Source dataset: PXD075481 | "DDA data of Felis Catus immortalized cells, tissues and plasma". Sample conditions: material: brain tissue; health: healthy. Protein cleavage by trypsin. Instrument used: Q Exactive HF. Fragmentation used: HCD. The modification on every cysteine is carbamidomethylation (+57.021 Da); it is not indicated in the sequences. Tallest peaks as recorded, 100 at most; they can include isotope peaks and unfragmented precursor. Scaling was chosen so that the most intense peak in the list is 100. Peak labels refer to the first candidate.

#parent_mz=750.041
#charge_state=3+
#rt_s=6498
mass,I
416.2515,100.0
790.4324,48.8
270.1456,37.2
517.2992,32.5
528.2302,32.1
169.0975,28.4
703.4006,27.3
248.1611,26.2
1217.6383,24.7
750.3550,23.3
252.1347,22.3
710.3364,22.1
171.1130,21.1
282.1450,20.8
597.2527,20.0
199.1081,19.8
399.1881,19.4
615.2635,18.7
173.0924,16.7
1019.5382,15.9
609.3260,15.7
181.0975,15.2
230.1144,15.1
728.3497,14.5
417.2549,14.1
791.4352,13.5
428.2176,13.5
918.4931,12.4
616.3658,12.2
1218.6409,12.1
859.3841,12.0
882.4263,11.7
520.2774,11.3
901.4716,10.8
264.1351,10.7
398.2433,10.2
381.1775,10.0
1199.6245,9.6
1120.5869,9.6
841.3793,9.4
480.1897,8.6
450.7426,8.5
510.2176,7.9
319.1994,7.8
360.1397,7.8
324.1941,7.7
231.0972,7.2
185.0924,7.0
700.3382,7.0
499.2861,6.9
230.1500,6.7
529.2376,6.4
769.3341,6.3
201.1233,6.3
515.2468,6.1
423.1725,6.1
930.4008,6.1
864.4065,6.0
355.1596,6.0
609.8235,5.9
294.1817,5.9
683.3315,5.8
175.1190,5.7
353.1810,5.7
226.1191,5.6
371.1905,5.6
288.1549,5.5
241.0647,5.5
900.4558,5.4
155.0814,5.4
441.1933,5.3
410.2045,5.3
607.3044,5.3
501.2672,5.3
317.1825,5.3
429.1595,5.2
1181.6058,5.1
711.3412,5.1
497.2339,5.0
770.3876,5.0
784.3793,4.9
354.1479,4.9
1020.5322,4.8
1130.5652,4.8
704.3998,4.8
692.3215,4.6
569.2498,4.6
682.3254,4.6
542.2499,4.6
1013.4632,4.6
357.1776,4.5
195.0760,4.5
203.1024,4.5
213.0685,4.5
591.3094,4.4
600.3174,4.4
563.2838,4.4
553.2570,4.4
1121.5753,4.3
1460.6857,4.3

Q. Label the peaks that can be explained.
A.
y2 +TK 248.16
y3 +A 319.20
y4 +P 416.25
y5 +T 517.30
y6 +V 616.37
y7 +S 703.40
y8 +S 790.43
y9 +Q 918.49
y10 +T 1019.54
y11 +T 1120.59
y12 +P 1217.64
y12^2 609.33
b2 +AT 173.09
b3 +P 270.15
y2-H2O 230.15
y4-H2O 398.24
y5-H2O 499.29
y9-NH3 901.47
y9-H2O^2 450.74
y10-H2O^2 501.27
y12-H2O 1199.62
y12-H2O^2 600.32
b2-H2O 155.08
b3-H2O 252.13
b8-H2O 769.33
b9-H2O 882.43
b10-H2O 1013.46
internal-PA 169.10
internal-TP-CO 171.11
internal-TP-H2O 181.10
internal-TT-H2O 185.09
internal-TP 199.11
internal-SI 201.12
internal-TT 203.10
internal-TQ 230.11
internal-TE 231.10
internal-SVT 288.15
internal-TEE 360.14
internal-TPAT 371.19
internal-PATE 399.19
internal-PTTQ 428.22
internal-PTTQS 515.25
internal-PATEE 528.23
internal-PATEES 615.26
y4+i 417.25
internal-PATEE+i 529.24
y12^2+i 609.82
y7+i 704.40
y8+i 791.44
y12+i 1218.64

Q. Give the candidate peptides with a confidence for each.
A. ATPATEESIMPTTQSSVTPATK (99%)

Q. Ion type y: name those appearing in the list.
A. y2, y3, y4, y5, y6, y7, y8, y9, y10, y11 and y12.

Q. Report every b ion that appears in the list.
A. b2 and b3.

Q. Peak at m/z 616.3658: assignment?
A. The signal at m/z 616.3658 is annotated y6: the last 6 residues (VTPATK), charge 1+.

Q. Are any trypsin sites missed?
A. Zero.